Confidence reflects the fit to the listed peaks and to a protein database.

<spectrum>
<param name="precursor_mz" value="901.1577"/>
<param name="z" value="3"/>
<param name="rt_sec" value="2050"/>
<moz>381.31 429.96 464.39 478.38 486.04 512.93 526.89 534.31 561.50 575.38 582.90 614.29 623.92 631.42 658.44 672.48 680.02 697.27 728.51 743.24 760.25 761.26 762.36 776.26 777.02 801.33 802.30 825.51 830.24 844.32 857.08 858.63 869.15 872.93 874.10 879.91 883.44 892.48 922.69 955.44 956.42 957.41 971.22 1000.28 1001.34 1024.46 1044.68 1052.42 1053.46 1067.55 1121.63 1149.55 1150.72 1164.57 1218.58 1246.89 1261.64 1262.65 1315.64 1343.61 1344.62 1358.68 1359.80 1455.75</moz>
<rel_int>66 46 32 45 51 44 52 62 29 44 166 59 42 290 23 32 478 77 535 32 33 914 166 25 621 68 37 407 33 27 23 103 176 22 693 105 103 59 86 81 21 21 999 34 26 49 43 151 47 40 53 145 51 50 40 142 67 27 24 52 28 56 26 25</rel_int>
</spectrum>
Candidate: (tmt)-QQQM(ox)PPPPPPPPPPPPAGGTGGK(tmt)
Match confidence: 0.99
Lower-ranked matches: none in contention
Calculated mass: 2700.4463 Da; Precursor mass error: +1.8 ppm; Intensity explained: 82%; Bonds covered: 12 of 22; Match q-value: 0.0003; From protein: Insulin receptor substrate 4 (IRS4, O14654); Location: 624-646; Neutral mass: 2700.451 Da
Fragment assignments:
y10(2+): 534.31
y11(2+): 582.90
b3: 614.29
y12(2+) or y5-NH3: 631.42
y13(2+): 680.02
y14(2+): 728.51
b4-H2O: 743.24
b4: 761.26
b4 iso1: 762.36
y7: 776.26
y15(2+): 777.02
y16(2+): 825.51
b5: 858.63
y17(2+): 874.10
y18(2+): 922.69
b6: 955.44
b6 iso1: 956.42
y19(2+): 971.22
y20(2+): 1044.68
b7: 1052.42
b7 iso1: 1053.46
y10: 1067.55
b8: 1149.55
b8 iso1: 1150.72
y11: 1164.57
b9: 1246.89
y12: 1261.64
y12 iso1: 1262.65
b10: 1343.61
b10 iso1: 1344.62
y13: 1358.68
y13 iso1: 1359.80
y14: 1455.75

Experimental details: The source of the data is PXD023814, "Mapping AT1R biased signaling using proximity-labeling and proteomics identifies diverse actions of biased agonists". This one is from Homo sapiens. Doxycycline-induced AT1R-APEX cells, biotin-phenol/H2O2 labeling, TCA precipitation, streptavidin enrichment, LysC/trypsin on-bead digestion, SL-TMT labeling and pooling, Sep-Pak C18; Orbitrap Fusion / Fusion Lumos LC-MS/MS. Sample details: material: cells (streptavidin-enriched proximity-labeled proteins); genotype: doxycycline-inducible AT1R-APEX overexpression; extract: biotin-streptavidin enrichment; method: TMT multiplexed labeling, Orbitrap. Enzymatic digestion was performed using trypsin. Fragmentation | CID. Fragments were measured at unit resolution, so match them within 0.5 m/z.